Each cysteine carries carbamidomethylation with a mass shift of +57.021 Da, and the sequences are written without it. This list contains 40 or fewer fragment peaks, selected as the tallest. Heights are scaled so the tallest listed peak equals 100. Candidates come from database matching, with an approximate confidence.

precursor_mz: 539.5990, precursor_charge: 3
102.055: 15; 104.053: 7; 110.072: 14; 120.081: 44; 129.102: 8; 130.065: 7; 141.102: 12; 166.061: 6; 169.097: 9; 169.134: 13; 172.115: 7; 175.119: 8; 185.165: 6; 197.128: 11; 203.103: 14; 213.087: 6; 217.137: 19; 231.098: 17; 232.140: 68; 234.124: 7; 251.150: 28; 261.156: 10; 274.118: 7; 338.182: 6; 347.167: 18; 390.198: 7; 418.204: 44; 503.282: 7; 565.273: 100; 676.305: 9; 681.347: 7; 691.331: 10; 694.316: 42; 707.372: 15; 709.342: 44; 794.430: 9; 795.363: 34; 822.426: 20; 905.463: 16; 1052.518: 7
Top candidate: LHSWAGGLTEFADGR
Match confidence: 99%
Molecular formula: C72H105N21O22
Monoisotopic mass: 1615.7743 Da
Bonds covered: 10 of 14
Ion assignments: y5 = 565.273; y2 = 232.140; b7 = 709.342; imm. F = 120.081; y4 = 418.204; y6 = 694.316; y7 = 795.363; b2 = 251.150; b8 = 822.426; y3 = 347.167; TE internal = 231.098; b9-H2O = 905.463; imm. E = 102.055; TE-CO internal = 203.103; imm. H = 110.072; b7-H2O = 691.331; a8 = 794.430; y6-H2O = 676.305; y1 = 175.119; b10 = 1052.518; SW internal = 274.118; a7 = 681.347; TE-H2O internal = 213.087; b3 = 338.182

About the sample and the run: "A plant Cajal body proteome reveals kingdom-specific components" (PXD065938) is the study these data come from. Taxonomy: Nicotiana benthamiana. Experimental condition: material: leaf; extract: streptavidin-enriched biotinylated proteins; treatment: biotin labelling; method: Q Exactive HF, top7; pooled peak list. Cleaved with trypsin. These are deconvoluted peaks, so an ion of higher charge, the precursor included, can appear at its 1+ m/z.